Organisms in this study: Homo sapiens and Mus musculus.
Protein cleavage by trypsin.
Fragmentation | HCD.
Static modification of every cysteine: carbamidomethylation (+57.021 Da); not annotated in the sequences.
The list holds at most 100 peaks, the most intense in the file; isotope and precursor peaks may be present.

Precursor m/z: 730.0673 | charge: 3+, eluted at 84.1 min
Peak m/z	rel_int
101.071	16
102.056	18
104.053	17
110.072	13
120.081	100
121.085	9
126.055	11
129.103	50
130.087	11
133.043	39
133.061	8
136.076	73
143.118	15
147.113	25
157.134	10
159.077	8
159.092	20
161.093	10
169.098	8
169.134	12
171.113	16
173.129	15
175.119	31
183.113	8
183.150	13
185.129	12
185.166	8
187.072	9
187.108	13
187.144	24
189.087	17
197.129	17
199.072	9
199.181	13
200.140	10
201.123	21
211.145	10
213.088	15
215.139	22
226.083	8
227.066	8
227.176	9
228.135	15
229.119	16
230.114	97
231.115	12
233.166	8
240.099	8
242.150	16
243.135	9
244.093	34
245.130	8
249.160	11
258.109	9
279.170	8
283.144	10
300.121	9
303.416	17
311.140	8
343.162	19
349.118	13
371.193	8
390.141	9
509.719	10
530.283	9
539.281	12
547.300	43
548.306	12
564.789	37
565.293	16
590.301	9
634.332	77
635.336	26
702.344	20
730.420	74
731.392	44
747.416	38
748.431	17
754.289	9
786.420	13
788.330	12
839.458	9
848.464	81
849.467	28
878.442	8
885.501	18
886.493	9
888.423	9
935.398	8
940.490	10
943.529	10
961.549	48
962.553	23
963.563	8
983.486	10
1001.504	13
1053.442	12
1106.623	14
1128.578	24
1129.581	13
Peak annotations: y1 (175.119), y4 (547.300), y5 (634.332), y6 (747.416), y7 (848.464), y8 (961.549), b2 (189.087), b3 (349.118), b5 (590.301), b7 (786.420), b10 (1128.578), b10^2 (564.789), a2 (161.093), internal-VQD (343.162), internal-PVVQD (539.281), Imm-Q (101.071), Imm-F (120.081), Imm-C(cam) (133.043), Imm-F iso1 (121.085), y4 iso1 (548.306), b10^2 iso1 (565.293), y5 iso1 (635.336), y7 iso1 (849.467), y8 iso1 (962.553), y8 iso2 (963.563), b10 iso1 (1129.581)
Peptide: TSCLKPVVQDVLTISPFQR
Probability correct: 99%
Modifications: only the fixed ones
Elemental formula: C97H162N26O29S
Calculated mass: 2187.1722 Da
Error: +3.6 ppm
Share of listed intensity explained: 39%
Bond coverage: 11 of 18
Protein: Complement component C6 (C6, E9Q6D8)
Precursor neutral mass: 2187.180 Da
Order not fixed by the main ion series: T1-S2, L4-K5, P6-V7, V8-D10, P16-Q18